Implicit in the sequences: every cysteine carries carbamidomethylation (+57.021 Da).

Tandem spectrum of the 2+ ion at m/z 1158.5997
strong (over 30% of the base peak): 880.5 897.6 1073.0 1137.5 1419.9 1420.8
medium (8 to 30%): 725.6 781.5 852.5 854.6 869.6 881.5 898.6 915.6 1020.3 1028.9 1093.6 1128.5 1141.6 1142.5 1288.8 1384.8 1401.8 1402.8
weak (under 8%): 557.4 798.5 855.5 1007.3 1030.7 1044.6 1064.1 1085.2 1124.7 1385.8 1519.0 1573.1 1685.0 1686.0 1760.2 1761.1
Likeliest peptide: [Carbamyl]-ELRDQLVPFMEGLLNKEEI, probability 80%; or something else, probability 20%
Neutral mass: 2315.185 Da
Annotation: 1419.9 is y12, 897.6 is b7, 1420.8 is y12 M+1, 880.5 is b7-NH3 or y15²⁺, 1073.0 is y18²⁺, 1028.9 is b17²⁺, 1401.8 is b11, 1384.8 is b11-NH3, 869.6 is a7, 1141.6 is b9, 781.5 is b6-NH3, 915.6 is y8, 1519.0 is y13, 1044.6 is y9, 1685.0 is b14, 798.5 is b6, 1761.1 is y15 M+1, 1760.2 is y15, 1124.7 is b9-NH3, 557.4 is b4, 1385.8 is b11-NH3 M+1, 1007.3 is y17-H2O²⁺, 1686.0 is b14 M+1

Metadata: Species of origin: Bacillus subtilis subsp. subtilis str. 168. Experimental condition: strain: 168 trp+; material: cells; extract: Lys-C digest; method: LTQ Orbitrap Elite, CID. Method used for fragmentation: CID. Fragment m/z values are accurate only to about 0.5.